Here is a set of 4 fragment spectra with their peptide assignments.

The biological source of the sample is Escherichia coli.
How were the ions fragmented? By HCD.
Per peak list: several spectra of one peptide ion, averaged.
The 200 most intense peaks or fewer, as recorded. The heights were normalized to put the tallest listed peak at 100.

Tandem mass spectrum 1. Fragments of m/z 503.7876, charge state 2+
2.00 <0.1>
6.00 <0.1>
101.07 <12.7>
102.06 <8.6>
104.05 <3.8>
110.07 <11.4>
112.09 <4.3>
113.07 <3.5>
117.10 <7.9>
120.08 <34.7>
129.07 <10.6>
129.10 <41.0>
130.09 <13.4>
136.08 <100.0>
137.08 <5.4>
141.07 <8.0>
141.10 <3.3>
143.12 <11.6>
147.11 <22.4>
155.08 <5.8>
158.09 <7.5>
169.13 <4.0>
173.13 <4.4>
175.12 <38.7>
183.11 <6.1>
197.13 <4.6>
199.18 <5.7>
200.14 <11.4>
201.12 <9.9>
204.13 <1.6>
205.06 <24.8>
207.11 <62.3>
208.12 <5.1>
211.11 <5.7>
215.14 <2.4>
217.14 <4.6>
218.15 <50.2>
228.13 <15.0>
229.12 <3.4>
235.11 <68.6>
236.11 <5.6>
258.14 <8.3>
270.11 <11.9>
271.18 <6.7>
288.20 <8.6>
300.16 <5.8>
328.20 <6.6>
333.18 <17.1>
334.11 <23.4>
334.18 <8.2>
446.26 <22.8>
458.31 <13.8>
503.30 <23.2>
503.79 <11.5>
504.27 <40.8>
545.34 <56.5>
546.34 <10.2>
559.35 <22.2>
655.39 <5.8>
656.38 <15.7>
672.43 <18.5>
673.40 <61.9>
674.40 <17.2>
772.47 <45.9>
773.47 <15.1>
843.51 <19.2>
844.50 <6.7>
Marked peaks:
y1: 175.12
y2: 288.20
y4: 458.31
y5: 545.34
y6: 673.40
y7: 772.47
y8: 843.51
b2: 235.11
b3: 334.18
y1-NH3: 158.09
y2-NH3: 271.18
y6-H2O: 655.39
y6-NH3: 656.38
y6-H2O^2: 328.20
a2: 207.11
parent^2: 503.79
internal VQ-CO: 200.14
internal VQ: 228.13
internal SGI: 258.14
imm(Q): 101.07
imm(R-NH3): 112.09
imm(Y): 136.08
imm(Y) M+1: 137.08
a2 M+1: 208.12
b2 M+1: 236.11
y5 M+1: 546.34
y6 M+1: 674.40
y7 M+1: 773.47
y8 M+1: 844.50
Rank 1: YAVQSGIIR (firm)
Intensity explained: 57%

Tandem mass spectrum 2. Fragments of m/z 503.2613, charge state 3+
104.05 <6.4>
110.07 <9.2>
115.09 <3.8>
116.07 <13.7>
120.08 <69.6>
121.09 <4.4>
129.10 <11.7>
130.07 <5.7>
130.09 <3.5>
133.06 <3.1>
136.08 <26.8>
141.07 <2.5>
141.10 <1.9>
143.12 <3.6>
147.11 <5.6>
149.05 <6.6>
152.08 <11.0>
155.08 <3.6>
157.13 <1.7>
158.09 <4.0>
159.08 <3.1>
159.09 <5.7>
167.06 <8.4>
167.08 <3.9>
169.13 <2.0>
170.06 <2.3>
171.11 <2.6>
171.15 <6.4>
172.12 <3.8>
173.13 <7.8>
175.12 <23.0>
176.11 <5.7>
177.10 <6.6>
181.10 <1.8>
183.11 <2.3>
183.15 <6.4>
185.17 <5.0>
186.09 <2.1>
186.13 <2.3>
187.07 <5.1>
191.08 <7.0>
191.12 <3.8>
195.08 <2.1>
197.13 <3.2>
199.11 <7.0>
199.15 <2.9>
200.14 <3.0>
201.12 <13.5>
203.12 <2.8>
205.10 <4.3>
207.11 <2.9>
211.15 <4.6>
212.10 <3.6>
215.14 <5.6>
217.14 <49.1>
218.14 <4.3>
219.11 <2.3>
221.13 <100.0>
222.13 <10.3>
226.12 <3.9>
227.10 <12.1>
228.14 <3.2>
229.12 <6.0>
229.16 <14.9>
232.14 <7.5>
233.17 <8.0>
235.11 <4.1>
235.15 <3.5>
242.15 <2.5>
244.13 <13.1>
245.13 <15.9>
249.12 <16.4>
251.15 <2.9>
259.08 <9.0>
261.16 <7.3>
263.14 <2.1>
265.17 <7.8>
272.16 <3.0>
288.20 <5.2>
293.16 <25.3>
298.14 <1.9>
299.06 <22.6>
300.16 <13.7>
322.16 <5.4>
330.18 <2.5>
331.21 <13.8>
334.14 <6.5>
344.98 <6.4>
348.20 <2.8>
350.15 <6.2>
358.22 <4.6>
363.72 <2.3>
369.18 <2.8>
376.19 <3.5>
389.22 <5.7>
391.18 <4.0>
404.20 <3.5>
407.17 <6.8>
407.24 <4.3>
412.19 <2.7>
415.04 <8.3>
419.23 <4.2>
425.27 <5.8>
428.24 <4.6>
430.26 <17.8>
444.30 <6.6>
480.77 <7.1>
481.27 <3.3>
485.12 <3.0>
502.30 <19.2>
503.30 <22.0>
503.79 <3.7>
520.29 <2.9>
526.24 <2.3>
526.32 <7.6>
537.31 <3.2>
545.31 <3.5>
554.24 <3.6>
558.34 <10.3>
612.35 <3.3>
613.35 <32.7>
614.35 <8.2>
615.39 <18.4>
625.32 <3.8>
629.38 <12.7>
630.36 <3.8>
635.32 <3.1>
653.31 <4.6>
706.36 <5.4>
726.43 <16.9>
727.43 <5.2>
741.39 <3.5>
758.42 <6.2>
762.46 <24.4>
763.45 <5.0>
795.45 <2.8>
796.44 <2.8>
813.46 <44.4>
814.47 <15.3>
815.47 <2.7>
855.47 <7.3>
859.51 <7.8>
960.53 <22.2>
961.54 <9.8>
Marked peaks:
y1: 175.12
y2: 232.14
y3: 331.21
y4: 444.30
y5: 558.34
y6: 629.38
y7: 758.42
y8: 855.47
y8^2: 428.24
b2: 350.15
b3: 407.17
b4: 554.24
b5: 653.31
y1-NH3: 158.09
y6-NH3: 612.35
y7-NH3: 741.39
y8-H2O^2: 419.23
a2: 322.16
a5: 625.32
internal PEA: 298.14
internal WGF: 391.18
internal PEAN: 412.19
imm(F): 120.08
imm(Y): 136.08
imm(W): 159.09
imm(F) M+1: 121.09
Rank 1: YWGFVPEANLVGR (firm)
Intensity explained: 20%; Species: Escherichia coli

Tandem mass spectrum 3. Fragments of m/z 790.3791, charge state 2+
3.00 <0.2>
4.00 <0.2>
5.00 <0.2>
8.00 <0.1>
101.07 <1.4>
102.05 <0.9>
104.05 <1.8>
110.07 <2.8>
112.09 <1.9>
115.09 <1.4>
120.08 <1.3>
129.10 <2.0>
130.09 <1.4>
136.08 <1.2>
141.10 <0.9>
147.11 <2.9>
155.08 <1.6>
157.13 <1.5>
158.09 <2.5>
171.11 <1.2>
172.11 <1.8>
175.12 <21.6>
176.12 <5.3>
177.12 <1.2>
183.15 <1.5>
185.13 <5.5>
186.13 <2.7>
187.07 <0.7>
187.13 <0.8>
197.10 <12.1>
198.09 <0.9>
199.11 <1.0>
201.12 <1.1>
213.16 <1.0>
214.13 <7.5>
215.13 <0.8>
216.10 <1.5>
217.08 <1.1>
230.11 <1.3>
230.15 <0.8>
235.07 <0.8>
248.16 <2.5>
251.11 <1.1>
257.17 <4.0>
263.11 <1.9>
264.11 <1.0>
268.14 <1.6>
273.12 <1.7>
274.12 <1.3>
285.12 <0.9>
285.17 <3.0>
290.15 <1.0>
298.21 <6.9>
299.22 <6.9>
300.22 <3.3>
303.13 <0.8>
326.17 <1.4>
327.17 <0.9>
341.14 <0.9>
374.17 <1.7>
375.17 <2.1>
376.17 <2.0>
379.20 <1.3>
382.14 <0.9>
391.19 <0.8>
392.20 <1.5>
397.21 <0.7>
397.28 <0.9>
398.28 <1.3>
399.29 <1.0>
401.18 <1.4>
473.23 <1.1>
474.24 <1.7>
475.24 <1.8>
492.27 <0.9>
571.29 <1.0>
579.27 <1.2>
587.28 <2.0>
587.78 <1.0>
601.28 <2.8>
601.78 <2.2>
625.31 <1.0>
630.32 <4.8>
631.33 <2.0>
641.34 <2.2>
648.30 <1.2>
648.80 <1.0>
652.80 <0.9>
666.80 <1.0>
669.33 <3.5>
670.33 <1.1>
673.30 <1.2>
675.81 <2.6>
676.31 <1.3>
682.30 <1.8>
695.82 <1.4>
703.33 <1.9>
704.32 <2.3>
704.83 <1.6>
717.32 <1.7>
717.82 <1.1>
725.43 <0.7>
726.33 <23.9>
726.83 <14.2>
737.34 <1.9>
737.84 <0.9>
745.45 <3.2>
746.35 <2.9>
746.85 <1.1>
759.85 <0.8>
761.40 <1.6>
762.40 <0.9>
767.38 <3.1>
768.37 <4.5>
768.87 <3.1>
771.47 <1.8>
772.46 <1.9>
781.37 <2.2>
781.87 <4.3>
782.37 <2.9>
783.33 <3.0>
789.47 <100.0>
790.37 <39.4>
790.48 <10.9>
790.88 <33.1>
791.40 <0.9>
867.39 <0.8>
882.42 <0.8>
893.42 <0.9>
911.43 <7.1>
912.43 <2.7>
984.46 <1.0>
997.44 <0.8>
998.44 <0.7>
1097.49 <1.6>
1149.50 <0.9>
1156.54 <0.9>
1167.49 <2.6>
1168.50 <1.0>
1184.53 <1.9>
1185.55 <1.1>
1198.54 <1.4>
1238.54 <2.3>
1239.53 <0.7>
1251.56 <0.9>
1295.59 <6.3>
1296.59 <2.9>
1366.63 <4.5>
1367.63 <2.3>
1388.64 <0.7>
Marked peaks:
y1: 147.11
y2: 248.16
y3: 379.20
y9: 911.43
y11: 1097.49
y12: 1198.54
y13: 1295.59
y13^2: 648.30
y14: 1366.63
b2: 214.13
b3: 285.17
b7: 669.33
b14^2: 666.80
b15^2: 717.32
y1-H2O: 129.10
y1-NH3: 130.09
y2-H2O: 230.15
y9-H2O: 893.42
b2-NH3: 197.10
b3-NH3: 268.14
b13-NH3: 1184.53
a3: 257.17
a7: 641.34
parent-H2O^2: 781.37
parent-NH3^2: 781.87
internal PT-CO: 171.11
internal GE: 187.07
internal PT: 199.11
internal APTG: 327.17
imm(E): 102.05
imm(M): 104.05
imm(R-NH3): 112.09
b2 M+1: 215.13
y13^2 M+1: 648.80
b7 M+1: 670.33
b15^2 M+1: 717.82
parent-NH3^2 M+1: 782.37
y9 M+1: 912.43
b13-NH3 M+1: 1185.55
y13 M+1: 1296.59
y14 M+1: 1367.63
Rank 1: GRAPTGEPAAAAEMTK and a sodium ion in place of a proton (+21.982 Da), position not fixed by the fragments (firm)
Species: Escherichia coli

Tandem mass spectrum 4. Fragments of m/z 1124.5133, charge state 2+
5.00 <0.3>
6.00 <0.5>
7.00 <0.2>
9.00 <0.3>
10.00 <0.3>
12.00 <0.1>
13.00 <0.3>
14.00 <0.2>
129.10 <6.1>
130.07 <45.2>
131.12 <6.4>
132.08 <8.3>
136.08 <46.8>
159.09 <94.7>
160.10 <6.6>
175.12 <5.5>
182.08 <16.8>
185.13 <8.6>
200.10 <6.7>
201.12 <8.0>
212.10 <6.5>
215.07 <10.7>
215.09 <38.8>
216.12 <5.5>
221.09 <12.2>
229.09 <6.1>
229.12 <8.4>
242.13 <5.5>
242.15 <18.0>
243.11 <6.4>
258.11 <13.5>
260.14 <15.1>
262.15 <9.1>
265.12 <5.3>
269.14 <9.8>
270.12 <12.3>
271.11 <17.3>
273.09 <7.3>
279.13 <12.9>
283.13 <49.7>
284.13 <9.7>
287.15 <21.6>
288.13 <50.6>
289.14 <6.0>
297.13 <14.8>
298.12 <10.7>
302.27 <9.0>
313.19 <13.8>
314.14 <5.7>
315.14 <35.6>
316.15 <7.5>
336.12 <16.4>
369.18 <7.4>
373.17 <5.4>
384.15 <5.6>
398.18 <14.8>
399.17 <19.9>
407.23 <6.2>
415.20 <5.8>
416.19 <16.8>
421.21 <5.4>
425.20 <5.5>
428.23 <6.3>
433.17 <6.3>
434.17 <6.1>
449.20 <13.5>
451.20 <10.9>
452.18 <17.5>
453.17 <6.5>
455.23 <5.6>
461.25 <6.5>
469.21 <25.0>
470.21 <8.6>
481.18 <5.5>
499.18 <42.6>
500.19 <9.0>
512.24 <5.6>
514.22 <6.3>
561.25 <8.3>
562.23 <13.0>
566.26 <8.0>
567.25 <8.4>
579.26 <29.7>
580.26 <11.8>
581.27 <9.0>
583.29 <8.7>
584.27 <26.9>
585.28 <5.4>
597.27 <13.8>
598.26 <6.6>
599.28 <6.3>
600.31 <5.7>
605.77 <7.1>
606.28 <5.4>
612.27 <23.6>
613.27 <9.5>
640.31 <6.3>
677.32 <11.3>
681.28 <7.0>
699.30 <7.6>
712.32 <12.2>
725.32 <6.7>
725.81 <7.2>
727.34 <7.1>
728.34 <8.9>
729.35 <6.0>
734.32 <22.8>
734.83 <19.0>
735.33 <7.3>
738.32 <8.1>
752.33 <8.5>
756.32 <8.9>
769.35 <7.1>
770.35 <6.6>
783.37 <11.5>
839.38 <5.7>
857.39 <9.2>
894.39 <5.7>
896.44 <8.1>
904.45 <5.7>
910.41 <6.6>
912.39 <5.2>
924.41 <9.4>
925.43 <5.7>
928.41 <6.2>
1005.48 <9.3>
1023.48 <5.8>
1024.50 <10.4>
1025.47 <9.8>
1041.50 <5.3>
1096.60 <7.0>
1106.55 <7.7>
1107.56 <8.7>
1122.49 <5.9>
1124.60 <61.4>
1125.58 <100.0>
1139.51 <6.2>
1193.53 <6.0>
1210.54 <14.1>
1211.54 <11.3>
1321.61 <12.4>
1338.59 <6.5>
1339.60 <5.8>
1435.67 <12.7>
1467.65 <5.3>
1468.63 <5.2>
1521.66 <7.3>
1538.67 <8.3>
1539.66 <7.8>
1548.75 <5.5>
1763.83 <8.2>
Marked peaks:
y1: 182.08
y2: 283.13
y3: 469.21
y4: 597.27
b2: 221.09
b3: 384.15
b4: 499.18
b5: 612.27
b6: 699.30
b7: 756.32
b9: 924.41
b10: 1025.47
b11: 1139.51
b12: 1210.54
b13: 1338.59
b14: 1467.65
b15: 1538.67
y2-H2O: 265.12
y3-H2O: 451.20
y4-H2O: 579.26
b4-H2O: 481.18
b6-H2O: 681.28
b7-H2O: 738.32
b11-NH3: 1122.49
b12-NH3: 1193.53
b15-NH3: 1521.66
a5: 584.27
internal AIQ: 313.19
internal NAQ: 314.14
internal DIS: 316.15
internal GYD: 336.12
internal DISG: 373.17
internal QWT-H2O: 398.18
internal TNAQ: 415.20
internal QWT: 416.19
internal IQW: 428.23
internal GYDI: 449.20
internal PATNA: 455.23
internal PATNAQ: 583.29
imm(Y): 136.08
imm(W): 159.09
imm(W) M+1: 160.10
y2 M+1: 284.13
y3 M+1: 470.21
b4 M+1: 500.19
y4-H2O M+1: 580.26
y4-H2O M+2: 581.27
a5 M+1: 585.28
y4 M+1: 598.26
b5 M+1: 613.27
b9 M+1: 925.43
b12 M+1: 1211.54
b13 M+1: 1339.60
b14 M+1: 1468.63
b15 M+1: 1539.66
Rank 1: YGYDISGPATNAQEAIQWTY (firm)
Intensity explained: 41%; Species: Escherichia coli